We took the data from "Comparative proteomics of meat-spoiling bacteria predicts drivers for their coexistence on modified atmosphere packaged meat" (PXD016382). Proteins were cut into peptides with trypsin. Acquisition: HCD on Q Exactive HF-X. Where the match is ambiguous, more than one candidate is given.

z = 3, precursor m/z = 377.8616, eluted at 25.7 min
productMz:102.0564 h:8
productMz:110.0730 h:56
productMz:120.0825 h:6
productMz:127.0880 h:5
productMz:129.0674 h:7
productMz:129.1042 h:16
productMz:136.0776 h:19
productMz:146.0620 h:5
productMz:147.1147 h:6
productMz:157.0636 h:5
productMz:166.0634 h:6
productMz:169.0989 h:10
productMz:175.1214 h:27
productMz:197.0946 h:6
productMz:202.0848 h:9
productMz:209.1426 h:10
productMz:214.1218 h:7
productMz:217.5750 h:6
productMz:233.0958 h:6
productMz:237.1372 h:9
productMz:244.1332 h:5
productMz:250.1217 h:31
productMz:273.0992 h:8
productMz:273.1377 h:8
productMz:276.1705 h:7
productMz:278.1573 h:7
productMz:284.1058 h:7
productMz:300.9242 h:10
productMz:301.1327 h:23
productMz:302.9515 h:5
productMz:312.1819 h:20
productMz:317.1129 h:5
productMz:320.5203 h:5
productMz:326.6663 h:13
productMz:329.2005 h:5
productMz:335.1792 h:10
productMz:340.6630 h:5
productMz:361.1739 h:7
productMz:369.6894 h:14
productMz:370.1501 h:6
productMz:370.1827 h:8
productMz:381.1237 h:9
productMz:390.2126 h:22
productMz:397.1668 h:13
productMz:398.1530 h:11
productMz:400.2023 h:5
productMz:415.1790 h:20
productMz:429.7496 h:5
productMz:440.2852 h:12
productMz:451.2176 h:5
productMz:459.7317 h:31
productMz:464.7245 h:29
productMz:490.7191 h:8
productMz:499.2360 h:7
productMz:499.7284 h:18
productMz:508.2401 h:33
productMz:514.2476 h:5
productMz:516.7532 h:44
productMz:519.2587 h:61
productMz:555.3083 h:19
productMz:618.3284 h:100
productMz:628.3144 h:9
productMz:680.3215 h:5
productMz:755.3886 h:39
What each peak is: 175.1214 y(1) | 276.1705 y(2) | 390.2126 y(3) | 519.2587 y(4) | 618.3284 y(5) | 755.3886 y(6) | 459.7317 y(7)++ | 516.7532 y(8)++ | 214.1218 b(2) | 514.2476 b(4) | 451.2176 y(7)-NH3++ | 508.2401 y(8)-NH3++ | 197.0946 b(2)-NH3 | 209.1426 int HV-CO | 237.1372 int HV | 273.1377 int YH-CO | 301.1327 int YH | 400.2023 int YHV | 415.1790 int NYH | 102.0564 imm E | 110.0730 imm H | 136.0776 imm Y
Likeliest peptide: VNYHVENTR (99%)
Mods: none
Monoisotopic mass: 1130.5469 Da
Error: +14.2 ppm
Intensity explained: 58%
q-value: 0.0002
Source protein: DNA-directed RNA polymerase subunit alpha (rpoA, A0AB35G077)
Taxon: Leuconostoc gelidum
Observed mass: 1130.563 Da
Stretches of unproven order: none